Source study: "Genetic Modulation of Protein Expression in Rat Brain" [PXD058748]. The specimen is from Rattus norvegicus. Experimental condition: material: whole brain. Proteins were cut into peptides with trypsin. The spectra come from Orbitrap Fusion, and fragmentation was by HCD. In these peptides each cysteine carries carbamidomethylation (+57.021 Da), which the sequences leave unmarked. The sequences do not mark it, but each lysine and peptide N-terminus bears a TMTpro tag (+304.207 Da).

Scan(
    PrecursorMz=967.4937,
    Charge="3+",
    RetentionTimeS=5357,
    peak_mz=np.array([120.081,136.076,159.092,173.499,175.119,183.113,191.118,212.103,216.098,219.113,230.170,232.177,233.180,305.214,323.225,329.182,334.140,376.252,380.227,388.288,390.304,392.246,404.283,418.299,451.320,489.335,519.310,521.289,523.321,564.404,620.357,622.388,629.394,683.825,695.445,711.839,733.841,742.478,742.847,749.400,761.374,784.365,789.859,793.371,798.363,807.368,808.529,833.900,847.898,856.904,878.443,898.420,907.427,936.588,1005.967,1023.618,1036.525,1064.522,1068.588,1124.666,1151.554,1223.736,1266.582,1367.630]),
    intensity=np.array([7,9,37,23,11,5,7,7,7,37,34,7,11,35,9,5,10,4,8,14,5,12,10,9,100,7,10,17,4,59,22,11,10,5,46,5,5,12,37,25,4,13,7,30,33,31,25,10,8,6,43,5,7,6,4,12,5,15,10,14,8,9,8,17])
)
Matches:
1. SEVEEWSDM(ox)YTVTSQLMLK, near certain, 99%
PTMs: oxidation on M9
Molecular formula: C115[13C]14H204N24[15N]4O42S2
Mass error: +3.9 ppm
Explained intensity: 50%
Protein: Cell adhesion molecule 1 (Cadm1, Q6AYP5)
Position in protein: 193-211
Neutral mass: 2899.459 Da
Peak annotations:
136.076 → Imm-Y
159.092 → Imm-W
216.098 → int SQ
305.214 → whole tag
329.182 → int SQL
392.246 → b1
451.320 → y1
521.289 → b2
564.404 → y2
620.357 → b3
695.445 → y3
749.400 → b4
808.529 → y4
878.443 → b5
936.588 → y5
1023.618 → y6
1036.525 → a6
1064.522 → b6
1124.666 → y7
1151.554 → b7
1223.736 → y8
1266.582 → b8